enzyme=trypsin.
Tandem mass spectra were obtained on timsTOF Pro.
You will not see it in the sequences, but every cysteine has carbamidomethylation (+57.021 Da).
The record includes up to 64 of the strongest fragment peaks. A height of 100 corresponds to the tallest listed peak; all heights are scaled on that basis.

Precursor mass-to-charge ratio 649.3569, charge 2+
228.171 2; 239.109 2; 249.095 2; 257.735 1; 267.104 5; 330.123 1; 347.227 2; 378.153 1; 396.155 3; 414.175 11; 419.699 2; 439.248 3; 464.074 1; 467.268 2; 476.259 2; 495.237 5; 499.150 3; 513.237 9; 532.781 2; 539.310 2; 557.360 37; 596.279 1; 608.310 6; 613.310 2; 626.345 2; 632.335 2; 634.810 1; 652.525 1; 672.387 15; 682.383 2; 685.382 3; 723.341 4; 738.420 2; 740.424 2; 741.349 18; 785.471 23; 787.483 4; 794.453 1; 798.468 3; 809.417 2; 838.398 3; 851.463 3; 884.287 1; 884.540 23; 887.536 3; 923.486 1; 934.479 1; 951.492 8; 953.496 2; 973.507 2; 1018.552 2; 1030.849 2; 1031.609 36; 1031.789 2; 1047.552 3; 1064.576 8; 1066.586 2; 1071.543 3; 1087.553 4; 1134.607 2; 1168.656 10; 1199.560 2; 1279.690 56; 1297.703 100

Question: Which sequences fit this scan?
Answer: {"EHFVIDPLISK": "high, 99%"}

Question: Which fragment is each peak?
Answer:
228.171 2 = ?; 239.109 2 = a_2; 249.095 2 = b_2-H2O; 257.735 1 = ?; 267.104 5 = b_2; 330.123 1 = ?; 347.227 2 = y_3; 378.153 1 = ?; 396.155 3 = ?; 414.175 11 = b_3; 419.699 2 = b_7(2+); 439.248 3 = ?; 464.074 1 = ?; 467.268 2 = ?; 476.259 2 = ?; 495.237 5 = b_4-H2O; 499.150 3 = ?; 513.237 9 = b_4; 532.781 2 = b_9(2+); 539.310 2 = ?; 557.360 37 = y_5; 596.279 1 = ?; 608.310 6 = b_5-H2O; 613.310 2 = ?; 626.345 2 = ?; 632.335 2 = ?; 634.810 1 = ?; 652.525 1 = ?; 672.387 15 = y_6; 682.383 2 = ?; 685.382 3 = ?; 723.341 4 = b_6-H2O; 738.420 2 = ?; 740.424 2 = ?; 741.349 18 = b_6; 785.471 23 = y_7; 787.483 4 = ?; 794.453 1 = ?; 798.468 3 = ?; 809.417 2 = ?; 838.398 3 = b_7; 851.463 3 = ?; 884.287 1 = ?; 884.540 23 = y_8; 887.536 3 = ?; 923.486 1 = a_8; 934.479 1 = ?; 951.492 8 = b_8; 953.496 2 = ?; 973.507 2 = ?; 1018.552 2 = ?; 1030.849 2 = ?; 1031.609 36 = y_9; 1031.789 2 = ?; 1047.552 3 = ?; 1064.576 8 = b_9; 1066.586 2 = ?; 1071.543 3 = ?; 1087.553 4 = ?; 1134.607 2 = ?; 1168.656 10 = y_10; 1199.560 2 = ?; 1279.690 56 = ?; 1297.703 100 = precursor

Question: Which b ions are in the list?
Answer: b2, b3, b4, b6, b7, b8 and b9.